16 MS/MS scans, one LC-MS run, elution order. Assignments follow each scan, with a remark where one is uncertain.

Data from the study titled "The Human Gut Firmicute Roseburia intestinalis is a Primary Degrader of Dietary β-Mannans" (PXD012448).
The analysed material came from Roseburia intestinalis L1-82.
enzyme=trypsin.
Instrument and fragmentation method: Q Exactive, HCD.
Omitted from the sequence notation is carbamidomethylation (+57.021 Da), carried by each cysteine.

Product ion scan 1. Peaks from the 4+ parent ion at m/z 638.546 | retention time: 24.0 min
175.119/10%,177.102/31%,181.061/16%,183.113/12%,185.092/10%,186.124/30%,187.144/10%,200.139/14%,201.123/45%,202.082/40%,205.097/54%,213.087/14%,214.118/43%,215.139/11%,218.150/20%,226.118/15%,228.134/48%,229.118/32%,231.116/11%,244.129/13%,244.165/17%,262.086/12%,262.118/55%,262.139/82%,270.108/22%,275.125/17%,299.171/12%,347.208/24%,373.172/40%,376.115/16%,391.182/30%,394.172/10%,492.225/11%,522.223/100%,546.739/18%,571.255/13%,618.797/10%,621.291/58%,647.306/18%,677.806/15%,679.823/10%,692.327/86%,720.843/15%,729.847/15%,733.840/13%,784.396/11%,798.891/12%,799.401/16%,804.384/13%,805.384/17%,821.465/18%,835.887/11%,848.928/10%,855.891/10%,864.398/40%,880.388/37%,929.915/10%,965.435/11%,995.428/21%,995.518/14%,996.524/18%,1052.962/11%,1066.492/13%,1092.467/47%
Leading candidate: FGGLADTIHHHGNTPDGMAVMEDK via the M+1 peak, very high
Mods: none
Measured neutral mass: 2550.155 Da (M+1 peak)
Annotation:
262.139: y2
391.182: y3
522.223: y4
621.291: y5
692.327: y6
880.388: y8
1092.467: y10
546.739: y10(2+)
1052.962: y19(2+)
205.097: b2
262.118: b3
729.847: b14(2+)
835.887: b16(2+)
864.398: b17(2+)
929.915: b18(2+)
965.435: b19(2+)
244.129: y2-H2O
373.172: y3-H2O
720.843: b14-H2O(2+)
855.891: b17-NH3(2+)
177.102: a2
185.092: PD-CO internal
187.144: TI-CO internal
213.087: PD internal
215.139: TI internal
228.134: GGL internal
231.116: VM internal
270.108: PDG internal
275.125: HH internal
299.171: GGLA internal
376.115: MED internal
571.255: PDGMAV internal

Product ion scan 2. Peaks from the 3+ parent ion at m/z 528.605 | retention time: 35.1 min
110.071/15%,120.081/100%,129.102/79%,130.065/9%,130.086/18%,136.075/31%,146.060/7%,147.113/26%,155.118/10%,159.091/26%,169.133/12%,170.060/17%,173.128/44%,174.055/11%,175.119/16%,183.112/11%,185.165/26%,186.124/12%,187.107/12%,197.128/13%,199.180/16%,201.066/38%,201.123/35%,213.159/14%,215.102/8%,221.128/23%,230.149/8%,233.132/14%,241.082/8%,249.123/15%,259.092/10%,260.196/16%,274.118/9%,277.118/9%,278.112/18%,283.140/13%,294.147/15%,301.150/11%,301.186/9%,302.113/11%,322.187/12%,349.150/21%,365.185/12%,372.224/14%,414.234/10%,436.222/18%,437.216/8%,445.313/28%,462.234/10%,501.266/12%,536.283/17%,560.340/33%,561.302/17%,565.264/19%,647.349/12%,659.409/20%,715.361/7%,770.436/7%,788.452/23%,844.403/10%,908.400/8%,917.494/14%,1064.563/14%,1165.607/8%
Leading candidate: VIYNAIEDVEAAM(+15.99)K via the M+2 peak, very high
Mods: oxidation on M13
Measured neutral mass: 1582.793 Da (M+2 peak)
Annotation:
147.113: y1
294.147: y2
365.185: y3
436.222: y4
565.264: y5
908.400: y8
213.159: b2
561.302: b5
129.102: y1-H2O
130.086: y1-NH3
230.149: y2-CH4SO
277.118: y2-NH3
301.186: y3-CH4SO
372.224: y4-CH4SO
501.266: y5-CH4SO
715.361: y7-CH4SO
844.403: y8-CH4SO
185.165: a2
136.075: Imm-Y

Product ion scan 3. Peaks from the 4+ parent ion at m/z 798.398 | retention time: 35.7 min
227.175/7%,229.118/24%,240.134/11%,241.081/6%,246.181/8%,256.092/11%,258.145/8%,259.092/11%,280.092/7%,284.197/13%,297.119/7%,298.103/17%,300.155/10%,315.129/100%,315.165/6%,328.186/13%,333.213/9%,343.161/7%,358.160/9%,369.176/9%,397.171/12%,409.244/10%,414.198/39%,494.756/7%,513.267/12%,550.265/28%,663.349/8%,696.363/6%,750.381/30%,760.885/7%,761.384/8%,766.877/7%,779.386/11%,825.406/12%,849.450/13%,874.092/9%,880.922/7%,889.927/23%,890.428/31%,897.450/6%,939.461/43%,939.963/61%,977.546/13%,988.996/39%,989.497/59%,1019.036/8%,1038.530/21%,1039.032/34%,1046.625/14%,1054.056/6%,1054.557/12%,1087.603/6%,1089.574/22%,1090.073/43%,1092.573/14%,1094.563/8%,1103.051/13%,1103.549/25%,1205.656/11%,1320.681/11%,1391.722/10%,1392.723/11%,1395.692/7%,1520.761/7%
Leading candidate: VGVGEKPAGWDLADHVLGHFDAADRAEVEK via the M+2 peak, low
Measured neutral mass: 3189.563 Da (M+2 peak)
Annotation:
494.756: y9(2+)
779.386: y14(2+)
897.450: y16(2+)
1395.692: b14
766.877: b15(2+)
258.145: y2-H2O

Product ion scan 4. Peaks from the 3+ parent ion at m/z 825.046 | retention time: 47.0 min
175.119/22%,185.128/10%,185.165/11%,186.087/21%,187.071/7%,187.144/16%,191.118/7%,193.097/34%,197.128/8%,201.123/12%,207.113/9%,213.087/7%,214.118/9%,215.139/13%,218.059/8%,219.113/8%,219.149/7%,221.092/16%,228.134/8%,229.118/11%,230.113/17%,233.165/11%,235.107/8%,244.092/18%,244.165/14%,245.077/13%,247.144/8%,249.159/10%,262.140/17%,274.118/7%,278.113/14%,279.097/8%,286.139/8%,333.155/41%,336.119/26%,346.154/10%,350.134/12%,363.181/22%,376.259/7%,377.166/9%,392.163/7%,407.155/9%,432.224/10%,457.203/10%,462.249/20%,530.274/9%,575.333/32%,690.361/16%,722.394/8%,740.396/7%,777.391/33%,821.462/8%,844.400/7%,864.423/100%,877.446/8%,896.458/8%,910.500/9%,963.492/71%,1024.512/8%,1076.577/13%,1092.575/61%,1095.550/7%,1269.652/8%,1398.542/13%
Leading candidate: GYDAYLNGESDTFEGLHLIDDK via the M+1 peak, low; else GYDAYLN(+0.98)GESDTFEGLHLIDDK, very low
Either deamidation, or the instrument picked a heavier isotope.
Measured neutral mass: 2472.116 Da (M+1 peak)
Annotation (best match):
262.140: y2
377.166: y3
740.396: y6
910.500: y8
221.092: b2
336.119: b3
407.155: b4
1269.652: y11-H2O
193.097: a2

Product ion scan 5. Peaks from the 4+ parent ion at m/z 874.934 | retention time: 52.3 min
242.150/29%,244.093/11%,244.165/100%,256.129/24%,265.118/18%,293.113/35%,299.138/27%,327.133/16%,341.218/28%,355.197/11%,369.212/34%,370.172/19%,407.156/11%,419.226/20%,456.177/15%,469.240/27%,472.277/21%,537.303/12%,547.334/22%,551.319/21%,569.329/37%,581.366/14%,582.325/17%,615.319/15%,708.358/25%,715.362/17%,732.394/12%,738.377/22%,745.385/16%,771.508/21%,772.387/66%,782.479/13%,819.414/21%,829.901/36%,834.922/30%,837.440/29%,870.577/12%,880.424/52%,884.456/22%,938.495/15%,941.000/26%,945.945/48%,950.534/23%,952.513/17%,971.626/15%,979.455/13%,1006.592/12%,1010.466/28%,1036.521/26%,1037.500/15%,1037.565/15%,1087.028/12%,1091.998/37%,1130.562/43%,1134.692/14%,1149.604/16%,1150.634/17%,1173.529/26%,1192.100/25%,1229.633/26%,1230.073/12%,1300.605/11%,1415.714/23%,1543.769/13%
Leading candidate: VTPTGLPASNVLYYEMTDGAWVCVRPSGTEPK via the M+1 peak, high
Mods: only the fixed ones
Measured neutral mass: 3495.707 Da (M+1 peak)
Annotation:
244.165: y2
715.362: y7
1130.562: y10
1229.633: y11
615.319: y11(2+)
1415.714: y12
708.358: y12(2+)
1543.769: y14
772.387: y14(2+)
829.901: y15(2+)
880.424: y16(2+)
945.945: y17(2+)
1010.466: y18(2+)
1091.998: y19(2+)
1173.529: y20(2+)
1230.073: y21(2+)
569.329: b6
938.495: b10
1037.565: b11
355.197: y3-H2O
952.513: y9-H2O
551.319: b6-H2O
244.093: DGA internal
256.129: PTG internal
265.118: YE-CO internal
293.113: YE internal
299.138: YY-CO internal
327.133: YY internal
369.212: PTGL internal
370.172: PASN internal
456.177: YYE internal
469.240: PASNV internal
537.303: PTGLPA internal
582.325: PASNVL internal

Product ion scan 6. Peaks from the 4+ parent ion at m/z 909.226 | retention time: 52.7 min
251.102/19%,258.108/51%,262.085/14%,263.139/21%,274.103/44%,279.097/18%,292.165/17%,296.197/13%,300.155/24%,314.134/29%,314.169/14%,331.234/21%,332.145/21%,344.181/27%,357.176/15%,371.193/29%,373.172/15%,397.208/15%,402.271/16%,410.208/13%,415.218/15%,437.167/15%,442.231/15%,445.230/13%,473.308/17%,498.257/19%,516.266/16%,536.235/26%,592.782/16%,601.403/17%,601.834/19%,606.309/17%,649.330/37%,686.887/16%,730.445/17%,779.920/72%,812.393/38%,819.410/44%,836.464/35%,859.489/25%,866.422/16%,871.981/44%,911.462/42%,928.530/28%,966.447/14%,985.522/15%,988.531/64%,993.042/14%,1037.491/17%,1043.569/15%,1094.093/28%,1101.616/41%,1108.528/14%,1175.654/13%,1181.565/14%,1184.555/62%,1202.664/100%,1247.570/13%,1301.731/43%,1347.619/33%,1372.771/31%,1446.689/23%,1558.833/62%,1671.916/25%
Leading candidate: YKGQTAYVSADYVTTELALGEAVTIEEEKAALAK via the M+1 peak, very high
Mods: none
Measured neutral mass: 3632.875 Da (M+1 peak)
Annotation:
331.234: y3
402.271: y4
473.308: y5
601.403: y6
730.445: y7
859.489: y8
988.531: y9
1101.616: y10
1202.664: y11
601.834: y11(2+)
1301.731: y12
1372.771: y13
686.887: y13(2+)
1558.833: y15
779.920: y15(2+)
1671.916: y16
836.464: y16(2+)
871.981: y17(2+)
928.530: y18(2+)
993.042: y19(2+)
1043.569: y20(2+)
1094.093: y21(2+)
292.165: b2
649.330: b6
812.393: b7
911.462: b8
1184.555: b11
592.782: b11(2+)
1347.619: b12
1446.689: b13
251.102: DY-CO internal
258.108: GEA internal
263.139: YV internal
274.103: SAD internal
279.097: DY internal
300.155: LGE internal
314.134: TTE-H2O internal
314.169: ELA internal
332.145: TTE internal
344.181: TEL internal
357.176: GEAV internal
371.193: ALGE internal
373.172: VSAD internal
415.218: TELA internal
437.167: SADY internal
445.230: TTEL internal

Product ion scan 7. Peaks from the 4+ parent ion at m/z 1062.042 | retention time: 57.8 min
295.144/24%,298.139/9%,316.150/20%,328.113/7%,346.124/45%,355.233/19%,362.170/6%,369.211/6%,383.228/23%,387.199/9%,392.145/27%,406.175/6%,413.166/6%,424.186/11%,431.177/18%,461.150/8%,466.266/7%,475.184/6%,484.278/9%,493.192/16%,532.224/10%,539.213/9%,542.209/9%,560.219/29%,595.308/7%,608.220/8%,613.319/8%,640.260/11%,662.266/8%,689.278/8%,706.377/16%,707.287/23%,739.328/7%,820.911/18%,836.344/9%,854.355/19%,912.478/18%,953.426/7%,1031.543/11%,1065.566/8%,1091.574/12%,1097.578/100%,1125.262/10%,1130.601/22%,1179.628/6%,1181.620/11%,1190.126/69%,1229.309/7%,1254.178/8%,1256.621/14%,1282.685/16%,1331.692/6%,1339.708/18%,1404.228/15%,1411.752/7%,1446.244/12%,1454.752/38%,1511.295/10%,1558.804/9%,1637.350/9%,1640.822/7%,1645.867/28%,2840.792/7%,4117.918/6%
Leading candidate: DVTDEFFVPTAITENGKPIATIKDNDTVIFFNFRPDR via the M+2 peak, high
Mods: none
Measured neutral mass: 4244.139 Da (M+2 peak)
Annotation:
387.199: y3
1411.752: y11
706.377: y11(2+)
1640.822: y13
820.911: y13(2+)
1190.126: y20(2+)
1254.178: y21(2+)
1282.685: y22(2+)
1339.708: y23(2+)
1404.228: y24(2+)
1454.752: y25(2+)
1511.295: y26(2+)
1031.543: y27(3+)
1645.867: y29(2+)
1097.578: y29(3+)
1130.601: y30(3+)
1179.628: y31(3+)
316.150: b3
431.177: b4
560.219: b5
707.287: b6
854.355: b7
953.426: b8
1181.620: y20-NH3(2+)
1446.244: y25-NH3(2+)
1637.350: y29-NH3(2+)
298.139: b3-H2O
413.166: b4-H2O
542.209: b5-H2O
689.278: b6-H2O
836.344: b7-H2O
532.224: a5
295.144: FF internal
328.113: TDE-H2O internal
346.124: TDE internal
369.211: VPTA internal
383.228: PTAI internal
392.145: DEF internal
406.175: EFF-H2O internal
424.186: EFF internal
484.278: PTAIT internal
493.192: TDEF internal
539.213: DEFF internal
613.319: PTAITE internal

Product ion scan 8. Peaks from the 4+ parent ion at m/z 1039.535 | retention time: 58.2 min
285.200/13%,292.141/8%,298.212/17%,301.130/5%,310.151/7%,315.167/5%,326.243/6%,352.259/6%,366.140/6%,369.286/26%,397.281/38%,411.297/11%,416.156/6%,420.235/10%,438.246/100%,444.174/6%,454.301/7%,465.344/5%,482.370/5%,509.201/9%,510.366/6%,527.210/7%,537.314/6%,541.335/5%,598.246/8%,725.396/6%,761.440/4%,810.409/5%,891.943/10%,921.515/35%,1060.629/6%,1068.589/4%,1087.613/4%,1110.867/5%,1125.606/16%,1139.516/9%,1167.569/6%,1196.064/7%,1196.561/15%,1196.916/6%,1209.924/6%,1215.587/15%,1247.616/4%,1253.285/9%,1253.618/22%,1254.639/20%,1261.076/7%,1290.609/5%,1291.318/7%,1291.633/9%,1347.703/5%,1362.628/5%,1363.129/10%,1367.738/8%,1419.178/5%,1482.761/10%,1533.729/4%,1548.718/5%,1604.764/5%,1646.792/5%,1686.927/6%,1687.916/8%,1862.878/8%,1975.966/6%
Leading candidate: VALILGSGLGDYADDIRVVDTLDYHDIEGFPVSTVPGHK via the M+1 peak, very low
Measured neutral mass: 4154.111 Da (M+1 peak)
Annotation:
438.246: y4
537.314: y5
725.396: y7
921.515: y9
1068.589: y10
1125.606: y11
1254.639: y12
1367.738: y13
1482.761: y14
810.409: y15(2+)
891.943: y16(2+)
1347.703: y24(2+)
1110.867: y30(3+)
1167.569: y32(3+)
1215.587: y34(3+)
1253.285: y35(3+)
397.281: b4
510.366: b5
420.235: y4-H2O
369.286: a4
482.370: a5
292.141: PGH internal
298.212: ALI internal
301.130: YH internal
315.167: LGSG internal
411.297: ALIL internal
416.156: DYH internal
1253.618: y35(3+) M+1

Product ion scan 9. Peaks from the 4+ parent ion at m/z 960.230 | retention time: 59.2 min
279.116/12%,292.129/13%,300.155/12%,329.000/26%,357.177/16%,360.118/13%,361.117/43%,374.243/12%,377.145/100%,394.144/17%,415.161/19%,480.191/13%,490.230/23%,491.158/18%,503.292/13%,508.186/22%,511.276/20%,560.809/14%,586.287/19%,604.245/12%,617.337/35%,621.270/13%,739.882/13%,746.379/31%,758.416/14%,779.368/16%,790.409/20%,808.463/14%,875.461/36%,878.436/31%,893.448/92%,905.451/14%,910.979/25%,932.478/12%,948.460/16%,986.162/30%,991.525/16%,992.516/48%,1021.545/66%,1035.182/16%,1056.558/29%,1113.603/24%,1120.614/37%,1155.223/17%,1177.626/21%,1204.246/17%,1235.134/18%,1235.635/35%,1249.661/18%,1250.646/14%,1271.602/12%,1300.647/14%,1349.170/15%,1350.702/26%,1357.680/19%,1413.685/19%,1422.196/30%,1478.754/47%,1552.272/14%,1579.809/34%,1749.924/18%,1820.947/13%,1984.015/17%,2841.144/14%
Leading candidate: ILFNDMFLENMDELKYAGLTGATEVKFENSIQR via the M+1 peak, high
Mods: none
Measured neutral mass: 3836.891 Da (M+1 peak)
Annotation:
503.292: y4
617.337: y5
746.379: y6
893.448: y7
1021.545: y8
511.276: y8(2+)
1120.614: y9
560.809: y9(2+)
1249.661: y10
1350.702: y11
1478.754: y13
739.882: y13(2+)
1579.809: y14
790.409: y14(2+)
1749.924: y16
875.461: y16(2+)
1820.947: y17
910.979: y17(2+)
1984.015: y18
992.516: y18(2+)
1056.558: y19(2+)
1177.626: y21(2+)
1235.134: y22(2+)
1300.647: y23(2+)
1357.680: y24(2+)
905.451: y24(3+)
1422.196: y25(2+)
948.460: y25(3+)
986.162: y26(3+)
1552.272: y27(2+)
1035.182: y27(3+)
1155.223: y30(3+)
1204.246: y31(3+)
374.243: b3
1349.170: y24-NH3(2+)
1413.685: y25-NH3(2+)
586.287: b5-NH3
279.116: MF internal
292.129: YAG internal
357.177: LEN internal
361.117: NDM internal
377.145: FND internal
394.144: DMF internal
490.230: LFND internal
508.186: FNDM internal
1235.635: y22(2+) M+1

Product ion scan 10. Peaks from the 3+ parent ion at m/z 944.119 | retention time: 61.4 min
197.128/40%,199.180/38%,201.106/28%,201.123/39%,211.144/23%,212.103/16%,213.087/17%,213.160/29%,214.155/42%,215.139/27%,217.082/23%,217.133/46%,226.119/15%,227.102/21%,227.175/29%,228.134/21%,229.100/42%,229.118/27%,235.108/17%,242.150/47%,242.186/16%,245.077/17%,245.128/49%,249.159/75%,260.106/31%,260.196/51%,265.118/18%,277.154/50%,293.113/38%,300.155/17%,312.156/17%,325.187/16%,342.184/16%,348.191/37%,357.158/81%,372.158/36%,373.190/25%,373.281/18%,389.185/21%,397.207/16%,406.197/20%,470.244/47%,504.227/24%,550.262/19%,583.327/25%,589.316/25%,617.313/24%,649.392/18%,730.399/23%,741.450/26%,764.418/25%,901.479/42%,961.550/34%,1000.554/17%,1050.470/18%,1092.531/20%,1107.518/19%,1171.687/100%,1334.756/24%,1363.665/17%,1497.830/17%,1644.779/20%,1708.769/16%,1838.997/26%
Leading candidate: FPMQLIYEVTDESEM(+15.99)VHDFEILK via the M+1 peak, very high
Mods: oxidation on M15
Measured neutral mass: 2829.335 Da (M+1 peak)
Annotation:
260.196: y2
373.281: y3
649.392: y5
764.418: y6
901.479: y7
1000.554: y8
1363.665: y11
1708.769: y14
1050.470: y17(2+)
245.128: b2
504.227: b4
617.313: b5
730.399: b6
242.186: y2-H2O
1644.779: y14-CH4SO
217.133: a2
589.316: a5
357.158: PMQ internal
373.190: MQL internal
406.197: IYE internal
470.244: PMQL internal
583.327: PMQLI internal

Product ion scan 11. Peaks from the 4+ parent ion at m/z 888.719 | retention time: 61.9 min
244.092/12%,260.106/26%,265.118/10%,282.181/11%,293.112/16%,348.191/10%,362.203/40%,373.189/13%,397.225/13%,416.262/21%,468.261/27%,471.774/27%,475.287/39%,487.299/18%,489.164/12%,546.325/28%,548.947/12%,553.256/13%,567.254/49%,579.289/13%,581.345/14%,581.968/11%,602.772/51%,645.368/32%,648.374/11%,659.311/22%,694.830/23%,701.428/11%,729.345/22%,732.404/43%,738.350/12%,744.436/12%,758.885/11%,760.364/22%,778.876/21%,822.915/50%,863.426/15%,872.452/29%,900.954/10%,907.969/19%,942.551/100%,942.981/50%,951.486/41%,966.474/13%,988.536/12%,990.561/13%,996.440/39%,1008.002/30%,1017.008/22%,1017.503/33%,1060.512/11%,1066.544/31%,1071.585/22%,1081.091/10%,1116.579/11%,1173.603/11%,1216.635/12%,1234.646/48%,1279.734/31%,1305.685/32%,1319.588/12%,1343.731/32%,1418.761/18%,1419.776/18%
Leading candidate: DYRTEPYAHALASVINEFKPEIM(+15.99)LVGATAIGR via the M+3 peak, moderate; else DYRTEPYAHALASVIN(+0.98)EFKPEIM(+15.99)LVGATAIGR via the M+2 peak, very low
Either deamidation, or the instrument picked a heavier isotope.
Measured neutral mass: 3550.847 Da (M+3 peak)
Annotation (best match):
416.262: y4
645.368: y7
744.436: y8
1343.731: y13
1081.091: y20(2+)
996.440: b8
567.254: b9(2+)
602.772: b10(2+)
659.311: b11(2+)
694.830: b12(2+)
738.350: b13(2+)
1279.734: y13-CH4SO
729.345: b13-H2O(2+)
778.876: b14-H2O(2+)

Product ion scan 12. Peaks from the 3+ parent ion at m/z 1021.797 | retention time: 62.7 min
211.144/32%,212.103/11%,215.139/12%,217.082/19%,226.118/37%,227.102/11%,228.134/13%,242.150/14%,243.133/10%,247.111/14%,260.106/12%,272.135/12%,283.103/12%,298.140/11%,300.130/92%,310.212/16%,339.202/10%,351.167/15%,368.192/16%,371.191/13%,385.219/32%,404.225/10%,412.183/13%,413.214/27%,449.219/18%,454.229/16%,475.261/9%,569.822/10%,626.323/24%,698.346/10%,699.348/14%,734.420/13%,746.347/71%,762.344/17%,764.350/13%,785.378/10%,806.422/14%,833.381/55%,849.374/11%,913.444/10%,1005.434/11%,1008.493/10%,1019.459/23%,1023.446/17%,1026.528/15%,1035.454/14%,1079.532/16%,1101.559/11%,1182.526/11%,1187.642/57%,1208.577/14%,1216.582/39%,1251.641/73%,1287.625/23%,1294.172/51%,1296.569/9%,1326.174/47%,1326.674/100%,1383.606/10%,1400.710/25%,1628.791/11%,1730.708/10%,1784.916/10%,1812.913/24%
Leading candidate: VM(+15.99)TDTSIMQPLVSEMSNYWSPAENMGK via the M+1 peak, high
Mods: oxidation on M2
Measured neutral mass: 3062.369 Da (M+1 peak)
Annotation:
449.219: y4
746.347: y7
833.381: y8
1019.459: y9
1182.526: y10
1296.569: y11
1383.606: y12
1730.708: y15
247.111: b2
764.350: b7
1023.446: b9
1005.434: b9-H2O
298.140: PAE internal
310.212: PLV internal
339.202: QPL internal
412.183: PAEN internal

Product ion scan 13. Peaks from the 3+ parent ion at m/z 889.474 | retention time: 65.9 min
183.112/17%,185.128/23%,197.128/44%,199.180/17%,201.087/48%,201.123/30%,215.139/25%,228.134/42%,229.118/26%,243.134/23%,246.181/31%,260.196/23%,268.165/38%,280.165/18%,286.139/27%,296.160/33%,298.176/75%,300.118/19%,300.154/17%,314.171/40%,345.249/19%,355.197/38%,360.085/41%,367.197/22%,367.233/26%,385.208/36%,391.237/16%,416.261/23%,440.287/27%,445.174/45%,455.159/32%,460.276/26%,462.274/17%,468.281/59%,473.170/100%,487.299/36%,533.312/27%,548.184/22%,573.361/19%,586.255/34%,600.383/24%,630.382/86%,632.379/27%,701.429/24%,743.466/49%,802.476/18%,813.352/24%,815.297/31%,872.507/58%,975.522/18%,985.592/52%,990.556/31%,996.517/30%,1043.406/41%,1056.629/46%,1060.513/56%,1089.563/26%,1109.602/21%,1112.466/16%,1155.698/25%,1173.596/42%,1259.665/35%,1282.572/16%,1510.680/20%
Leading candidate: GIPVTPGCSNPSDVEVAIELGLDVVK via the M+1 peak, very high
Mods: only the fixed ones
Measured neutral mass: 2665.400 Da (M+1 peak)
Annotation:
246.181: y2
345.249: y3
460.276: y4
573.361: y5
630.382: y6
743.466: y7
872.507: y8
985.592: y9
1056.629: y10
1155.698: y11
268.165: b3
367.233: b4
468.281: b5
1282.572: b13
1510.680: b15
440.287: a5
280.165: PVT-H2O internal
286.139: GLD internal
296.160: AIE-H2O internal
298.176: PVT internal
300.118: PSD internal
300.154: EVA internal
314.171: AIE internal
355.197: VTPG internal
385.208: GLDV internal

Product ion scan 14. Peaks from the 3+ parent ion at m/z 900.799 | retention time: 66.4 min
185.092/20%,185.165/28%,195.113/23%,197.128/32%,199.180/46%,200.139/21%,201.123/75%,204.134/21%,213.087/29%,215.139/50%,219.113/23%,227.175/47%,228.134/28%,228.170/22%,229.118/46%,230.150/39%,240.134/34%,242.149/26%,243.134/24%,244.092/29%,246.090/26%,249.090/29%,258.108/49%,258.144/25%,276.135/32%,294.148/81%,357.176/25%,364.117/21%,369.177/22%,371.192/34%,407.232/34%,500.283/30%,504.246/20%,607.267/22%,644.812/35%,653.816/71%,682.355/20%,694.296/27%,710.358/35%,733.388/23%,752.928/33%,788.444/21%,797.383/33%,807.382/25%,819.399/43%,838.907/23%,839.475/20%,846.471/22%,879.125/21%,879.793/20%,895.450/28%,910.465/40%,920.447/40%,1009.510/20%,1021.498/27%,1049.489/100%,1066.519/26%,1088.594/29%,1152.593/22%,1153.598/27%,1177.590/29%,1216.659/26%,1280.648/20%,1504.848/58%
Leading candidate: DLREGTFTEKEIQEIIDQFIM(+15.99)K via the M+1 peak, very high
Mods: oxidation on M21
Measured neutral mass: 2699.375 Da (M+1 peak)
Annotation:
294.148: y2
407.232: y3
682.355: y5
797.383: y6
910.465: y7
1152.593: y9
1280.648: y10
229.118: b2
819.399: b7
920.447: b8
1049.489: b9
1177.590: b10
653.816: b11(2+)
710.358: b12(2+)
838.907: b14(2+)
895.450: b15(2+)
1009.510: b17(2+)
230.150: y2-CH4SO
276.135: y2-H2O
733.388: y6-CH4SO
846.471: y7-CH4SO
1088.594: y9-CH4SO
1216.659: y10-CH4SO
644.812: b11-H2O(2+)
201.123: a2
1021.498: a9
879.125: prec-CH4SO(3+)
357.176: IDQ internal
371.192: EIQ internal
504.246: IDQF internal
1153.598: y9 M+1

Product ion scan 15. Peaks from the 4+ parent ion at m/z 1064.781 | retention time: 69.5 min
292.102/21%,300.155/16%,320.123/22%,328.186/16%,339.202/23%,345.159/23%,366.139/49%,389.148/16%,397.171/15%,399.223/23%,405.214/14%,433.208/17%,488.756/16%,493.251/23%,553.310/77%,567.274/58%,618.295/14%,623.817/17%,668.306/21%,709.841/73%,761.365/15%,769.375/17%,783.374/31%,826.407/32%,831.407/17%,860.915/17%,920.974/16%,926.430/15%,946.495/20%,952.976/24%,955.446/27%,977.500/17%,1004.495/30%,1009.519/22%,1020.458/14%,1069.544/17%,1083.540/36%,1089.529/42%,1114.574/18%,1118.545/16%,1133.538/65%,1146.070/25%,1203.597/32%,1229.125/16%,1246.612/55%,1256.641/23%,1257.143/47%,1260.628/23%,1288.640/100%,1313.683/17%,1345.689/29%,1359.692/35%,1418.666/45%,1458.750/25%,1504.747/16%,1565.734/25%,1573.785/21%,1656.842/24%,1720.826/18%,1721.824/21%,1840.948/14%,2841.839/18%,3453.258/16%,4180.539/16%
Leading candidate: none found
Measured neutral mass: 4255.095 Da

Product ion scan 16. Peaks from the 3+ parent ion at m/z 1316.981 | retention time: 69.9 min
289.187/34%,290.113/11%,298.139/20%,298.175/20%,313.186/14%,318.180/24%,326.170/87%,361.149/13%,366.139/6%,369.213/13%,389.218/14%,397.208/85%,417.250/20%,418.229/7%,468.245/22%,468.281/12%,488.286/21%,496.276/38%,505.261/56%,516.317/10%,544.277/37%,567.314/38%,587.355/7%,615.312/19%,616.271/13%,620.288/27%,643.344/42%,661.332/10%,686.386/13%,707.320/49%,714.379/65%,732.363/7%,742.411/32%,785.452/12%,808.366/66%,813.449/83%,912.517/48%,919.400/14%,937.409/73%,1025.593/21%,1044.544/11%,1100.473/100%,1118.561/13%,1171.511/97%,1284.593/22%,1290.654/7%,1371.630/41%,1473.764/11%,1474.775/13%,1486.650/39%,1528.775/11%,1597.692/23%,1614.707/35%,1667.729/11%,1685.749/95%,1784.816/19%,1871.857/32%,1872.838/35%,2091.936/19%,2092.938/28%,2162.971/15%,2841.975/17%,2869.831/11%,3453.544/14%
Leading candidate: VAPEVAFVVLN(+0.98)GNYALQAGYSVAQDSLAYETSDSEAAK, low; else VAPEVAFVVLNGNYALQAGYSVAQDSLAYETSDSEAAK via the M+1 peak, very low; else VAPEVAFVVLNGN(+0.98)YALQAGYSVAQDSLAYETSDSEAAK, very low
Either deamidation, or the instrument picked a heavier isotope.
Measured neutral mass: 3947.921 Da
Annotation (best match):
289.187: y3
418.229: y4
505.261: y5
620.288: y6
707.320: y7
808.366: y8
937.409: y9
1100.473: y10
1171.511: y11
1284.593: y12
1371.630: y13
1486.650: y14
1614.707: y15
1685.749: y16
1784.816: y17
1871.857: y18
2091.936: y20
2162.971: y21
397.208: b4
496.276: b5
567.314: b6
714.379: b7
813.449: b8
912.517: b9
1025.593: b10
919.400: y9-H2O
1597.692: y15-NH3
1667.729: y16-H2O
1528.775: b15-NH3
369.213: a4
468.281: a5
686.386: a7
785.452: a8
298.139: APE internal
313.186: ALQ internal
318.180: VAF internal
326.170: PEV internal
417.250: VAFV internal
544.277: PEVAF internal
643.344: PEVAFV internal
2092.938: y20 M+1